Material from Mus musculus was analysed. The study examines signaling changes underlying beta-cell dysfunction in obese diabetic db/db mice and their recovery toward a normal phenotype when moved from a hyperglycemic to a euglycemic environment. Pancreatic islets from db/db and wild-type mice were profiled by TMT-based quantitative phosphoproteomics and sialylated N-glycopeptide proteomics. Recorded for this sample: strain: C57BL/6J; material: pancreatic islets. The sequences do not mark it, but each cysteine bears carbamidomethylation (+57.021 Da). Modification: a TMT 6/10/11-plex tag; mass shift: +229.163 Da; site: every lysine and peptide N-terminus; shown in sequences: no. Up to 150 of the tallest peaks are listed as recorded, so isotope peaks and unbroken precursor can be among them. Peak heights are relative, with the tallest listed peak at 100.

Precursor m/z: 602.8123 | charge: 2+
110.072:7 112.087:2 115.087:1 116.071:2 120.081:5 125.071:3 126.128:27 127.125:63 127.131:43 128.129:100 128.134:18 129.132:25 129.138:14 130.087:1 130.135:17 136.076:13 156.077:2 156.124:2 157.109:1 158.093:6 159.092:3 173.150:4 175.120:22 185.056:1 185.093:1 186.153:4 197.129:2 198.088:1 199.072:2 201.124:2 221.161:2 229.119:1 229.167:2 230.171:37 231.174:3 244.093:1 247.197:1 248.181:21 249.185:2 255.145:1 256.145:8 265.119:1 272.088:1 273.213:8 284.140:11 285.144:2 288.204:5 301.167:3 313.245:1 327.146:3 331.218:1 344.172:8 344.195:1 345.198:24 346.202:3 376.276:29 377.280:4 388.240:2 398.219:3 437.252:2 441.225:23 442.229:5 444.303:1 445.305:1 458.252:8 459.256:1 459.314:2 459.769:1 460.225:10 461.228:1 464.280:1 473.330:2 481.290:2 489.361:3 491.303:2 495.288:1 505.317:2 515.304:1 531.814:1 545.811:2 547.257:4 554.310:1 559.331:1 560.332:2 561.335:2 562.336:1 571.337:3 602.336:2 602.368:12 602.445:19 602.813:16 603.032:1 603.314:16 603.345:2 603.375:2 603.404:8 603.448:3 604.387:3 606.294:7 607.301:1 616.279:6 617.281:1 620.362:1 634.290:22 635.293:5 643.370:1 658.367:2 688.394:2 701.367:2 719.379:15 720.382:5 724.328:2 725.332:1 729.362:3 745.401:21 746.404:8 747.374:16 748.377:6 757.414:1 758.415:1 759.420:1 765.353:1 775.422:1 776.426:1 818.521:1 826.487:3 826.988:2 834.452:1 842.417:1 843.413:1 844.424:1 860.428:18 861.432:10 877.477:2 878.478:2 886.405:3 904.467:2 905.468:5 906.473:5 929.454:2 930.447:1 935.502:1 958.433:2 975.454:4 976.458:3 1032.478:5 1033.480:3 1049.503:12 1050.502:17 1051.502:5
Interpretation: DN[Deamidated]SSLPWR [99%]
Elemental formula: C50[13C]4H82N13[15N]O17
Calculated mass: 1203.6087 Da
Precursor error: +1.1 ppm
Taxon: Mus musculus
Precursor neutral mass: 1203.610 Da
Order taken from the database: none
Fragment matches:
  175.120 y1
  458.252 y3
  571.337 y4
  658.367 y5
  745.401 y6
  860.428 y7
  345.198 b1
  460.225 b2
  547.257 b3
  634.290 b4
  747.374 b5
  844.424 b6
  157.109 y1-H2O
  158.093 y1-NH3
  344.172 y2-NH3
  441.225 y3-NH3
  554.310 y4-NH3
  842.417 y7-H2O
  616.279 b4-H2O
  729.362 b5-H2O
  606.294 a4
  719.379 a5
  602.813 precursor^2+
  112.087 R-NH3 immonium
  159.092 W immonium
  230.171 tag ion
  126.128 reporter
  127.125 reporter
  127.131 reporter
  128.129 reporter
  128.134 reporter
  129.132 reporter
  129.138 reporter
  130.135 reporter
  231.174 tag ion iso1
  346.202 b1 iso1
  442.229 y3-NH3 iso1
  459.256 y3 iso1
  461.228 b2 iso1
  603.314 precursor^2+ iso1
  607.301 a4 iso1
  617.281 b4-H2O iso1
  635.293 b4 iso1
  720.382 a5 iso1
  746.404 y6 iso1
  748.377 b5 iso1
  843.413 y7-H2O iso1
  861.432 y7 iso1